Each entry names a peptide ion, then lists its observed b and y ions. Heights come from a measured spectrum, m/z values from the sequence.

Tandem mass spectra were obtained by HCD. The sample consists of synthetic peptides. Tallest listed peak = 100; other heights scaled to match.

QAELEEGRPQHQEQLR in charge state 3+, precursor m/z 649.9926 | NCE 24
1) (200.103,18) [b2+]
2) (329.146,18) [b3+]
3) (624.831,45) [y10++]
4) (638.307,45) [b11++]
5) (689.353,82) [y11++]
6) (753.874,100) [y12++]
7) (810.422,82) [y6+]
8) (874.937,100) [y14++]
9) (910.456,27) [y15++]

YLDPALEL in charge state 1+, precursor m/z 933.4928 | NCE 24
1) (277.155,1) [b2+]
2) (374.229,3) [y3+]
3) (392.182,7) [b3+]
4) (489.234,3) [b4+]
5) (542.318,100) [y5+]
6) (560.271,33) [b5+]
7) (657.345,23) [y6+]
8) (673.356,98) [b6+]
9) (802.398,96) [b7+]

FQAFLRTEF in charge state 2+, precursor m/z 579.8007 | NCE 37
1) (166.086,8) [y1+]
2) (276.134,26) [b2+]
3) (347.171,7) [b3+]
4) (497.261,7) [b8++]
5) (552.278,10) [y4+]
6) (665.362,18) [y5+]
7) (812.430,29) [y6+]
8) (883.467,100) [y7+]
9) (993.515,2) [b8+]
10) (1011.526,7) [y8+]

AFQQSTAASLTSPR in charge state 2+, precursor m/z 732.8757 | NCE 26
1) (175.119,16) [y1+]
2) (219.113,18) [b2+]
3) (272.172,18) [y2+]
4) (347.171,27) [b3+]
5) (359.204,36) [y3+]
6) (460.251,17) [y4+]
7) (475.230,14) [b4+]
8) (562.262,10) [b5+]
9) (573.336,19) [y5+]
10) (623.823,18) [y12++]
11) (660.367,46) [y6+]
12) (731.405,64) [y7+]
13) (802.442,48) [y8+]
14) (805.384,6) [b8+]
15) (903.489,52) [y9+]
16) (990.521,100) [y10+]
17) (1118.580,51) [y11+]
18) (1246.639,7) [y12+]

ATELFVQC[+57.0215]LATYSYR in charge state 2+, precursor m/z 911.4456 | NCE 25
1) (173.092,8) [b2+]
2) (175.119,5) [y1+]
3) (302.135,30) [b3+]
4) (338.182,8) [y2+]
5) (415.219,29) [b4+]
6) (425.214,33) [y3+]
7) (562.287,29) [b5+]
8) (581.271,4) [y9++]
9) (588.278,23) [y4+]
10) (630.806,3) [y10++]
11) (661.356,20) [b6+]
12) (689.325,35) [y5+]
13) (704.340,3) [y11++]
14) (760.362,41) [y6+]
15) (760.882,4) [y12++]
16) (789.414,6) [b7+]
17) (825.403,3) [y13++]
18) (873.446,23) [y7+]
19) (949.445,6) [b8+]
20) (1033.477,59) [y8+]
21) (1062.529,5) [b9+]
22) (1133.566,5) [b10+]
23) (1161.536,100) [y9+]
24) (1234.614,2) [b11+]
25) (1260.604,73) [y10+]
26) (1407.673,47) [y11+]
27) (1520.757,7) [y12+]
28) (1649.799,2) [y13+]

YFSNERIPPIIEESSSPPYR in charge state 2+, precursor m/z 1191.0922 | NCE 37
1) (175.119,35) [y1+]
2) (311.139,14) [b2+]
3) (398.171,5) [b3+]
4) (435.235,4) [y3+]
5) (532.288,59) [y4+]
6) (609.319,5) [b10++]
7) (619.320,8) [y5+]
8) (641.257,6) [b5+]
9) (665.861,5) [b11++]
10) (706.352,9) [y6+]
11) (736.375,28) [y13++]
12) (793.384,36) [y7+]
13) (797.358,70) [b6+]
14) (870.968,24) [y15++]
15) (910.442,25) [b7+]
16) (922.427,33) [y8+]
17) (935.489,5) [y16++]
18) (1007.495,4) [b8+]
19) (1036.026,6) [y18++]
20) (1051.469,10) [y9+]
21) (1104.547,4) [b9+]
22) (1164.553,16) [y10+]
23) (1217.631,13) [b10+]
24) (1277.637,5) [y11+]
25) (1330.715,9) [b11+]
26) (1374.690,18) [y12+]
27) (1459.758,6) [b12+]
28) (1471.743,100) [y13+]
29) (1584.827,16) [y14+]
30) (1588.801,10) [b13+]
31) (1849.897,10) [b16+]

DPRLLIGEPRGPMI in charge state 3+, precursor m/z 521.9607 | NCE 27
1) (132.102,54) [y1+]
2) (298.182,6) [b5++]
3) (335.689,24) [y6++]
4) (354.724,6) [b6++]
5) (383.235,10) [b7++]
6) (428.721,4) [y8++]
7) (447.756,5) [b8++]
8) (482.272,13) [b4+]
9) (485.263,3) [y9++]
10) (573.318,4) [y5+]
11) (595.356,48) [b5+]
12) (602.844,42) [b11++]
13) (670.370,100) [y6+]
14) (676.398,3) [y12++]
15) (708.440,14) [b6+]
16) (716.890,75) [b13++]
17) (765.462,14) [b7+]
18) (799.413,6) [y7+]
19) (856.435,44) [y8+]
20) (894.504,8) [b8+]
21) (969.519,4) [y9+]

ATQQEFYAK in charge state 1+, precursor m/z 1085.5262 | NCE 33
1) (147.113,16) [y1+]
2) (173.092,7) [b2+]
3) (218.150,37) [y2+]
4) (301.151,18) [b3+]
5) (381.213,55) [y3+]
6) (429.209,42) [b4+]
7) (528.282,100) [y4+]
8) (558.252,87) [b5+]
9) (657.324,49) [y5+]
10) (705.320,40) [b6+]
11) (785.383,21) [y6+]
12) (868.384,15) [b7+]
13) (913.441,13) [y7+]
14) (939.421,6) [b8+]
15) (1014.489,7) [y8+]

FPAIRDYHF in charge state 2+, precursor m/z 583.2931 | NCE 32
1) (166.086,15) [y1+]
2) (245.128,9) [b2+]
3) (303.145,17) [y2+]
4) (316.166,5) [b3+]
5) (466.208,17) [y3+]
6) (500.754,22) [b8++]
7) (509.759,100) [y8++]
8) (700.378,37) [b6+]
9) (737.337,7) [y5+]
10) (850.421,9) [y6+]
11) (863.441,26) [b7+]
12) (921.458,47) [y7+]
13) (1000.500,6) [b8+]
14) (1018.510,32) [y8+]

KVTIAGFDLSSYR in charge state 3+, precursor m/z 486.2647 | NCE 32
1) (175.119,9) [y1+]
2) (228.171,2) [b2+]
3) (256.627,1) [y4++]
4) (313.169,1) [y5++]
5) (329.218,3) [b3+]
6) (338.182,7) [y2+]
7) (425.214,29) [y3+]
8) (442.302,9) [b4+]
9) (512.246,100) [y4+]
10) (513.340,8) [b5+]
11) (570.361,21) [b6+]
12) (625.330,28) [y5+]
13) (717.429,6) [b7+]
14) (740.357,23) [y6+]
15) (832.456,30) [b8+]
16) (944.447,2) [y8+]

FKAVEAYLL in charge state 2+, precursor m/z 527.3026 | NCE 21
1) (132.102,58) [y1+]
2) (245.186,41) [y2+]
3) (276.171,5) [b2+]
4) (405.213,13) [b7++]
5) (408.249,7) [y3+]
6) (446.276,10) [b4+]
7) (461.755,28) [b8++]
8) (479.286,3) [y4+]
9) (575.319,8) [b5+]
10) (608.329,4) [y5+]
11) (646.356,14) [b6+]
12) (809.419,100) [b7+]
13) (922.503,78) [b8+]

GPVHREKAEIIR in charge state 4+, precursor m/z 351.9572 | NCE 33
1) (155.081,28) [b2+]
2) (175.119,68) [y1+]
3) (201.147,2) [y3++]
4) (254.150,2) [b3+]
5) (288.203,90) [y2+]
6) (338.680,2) [b6++]
7) (338.873,4) [y8+++]
8) (365.235,2) [y6++]
9) (373.209,3) [b10+++]
10) (384.560,100) [y9+++]
11) (401.287,59) [y3+]
12) (402.727,6) [b7++]
13) (417.582,48) [y10+++]
14) (438.246,4) [b8++]
15) (449.933,4) [y11+++]
16) (502.767,4) [b9++]
17) (507.806,25) [y8++]
18) (530.330,30) [y4+]
19) (547.310,1) [b5+]
20) (559.309,4) [b10++]
21) (576.336,72) [y9++]
22) (601.367,19) [y5+]
23) (625.870,14) [y10++]
24) (676.353,1) [b6+]
25) (729.462,3) [y6+]
26) (858.504,4) [y7+]

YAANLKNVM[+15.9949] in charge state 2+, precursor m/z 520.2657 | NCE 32
1) (166.053,60) [y1+]
2) (235.108,100) [b2+]
3) (265.122,9) [y2+]
4) (306.145,17) [b3+]
5) (367.697,2) [y6++]
6) (379.165,6) [y3+]
7) (403.215,3) [y7++]
8) (420.188,6) [b4+]
9) (507.260,50) [y4+]
10) (533.272,5) [b5+]
11) (620.344,29) [y5+]
12) (661.367,2) [b6+]
13) (734.387,33) [y6+]
14) (775.410,11) [b7+]
15) (805.424,68) [y7+]
16) (874.478,9) [b8+]
17) (876.461,26) [y8+]

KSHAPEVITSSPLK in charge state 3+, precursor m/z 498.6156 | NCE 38
1) (147.113,27) [y1+]
2) (212.619,1) [b4++]
3) (216.134,2) [b2+]
4) (260.197,15) [y2+]
5) (261.145,7) [b5++]
6) (325.666,29) [b6++]
7) (353.193,13) [b3+]
8) (357.250,100) [y3+]
9) (375.201,24) [b7++]
10) (424.230,36) [b4+]
11) (431.743,3) [b8++]
12) (444.282,33) [y4+]
13) (482.267,1) [b9++]
14) (521.283,2) [b5+]
15) (531.314,35) [y5+]
16) (632.361,88) [y6+]
17) (650.326,38) [b6+]
18) (745.445,33) [y7+]
19) (749.394,34) [b7+]
20) (844.514,8) [y8+]
21) (862.478,3) [b8+]
22) (973.556,2) [y9+]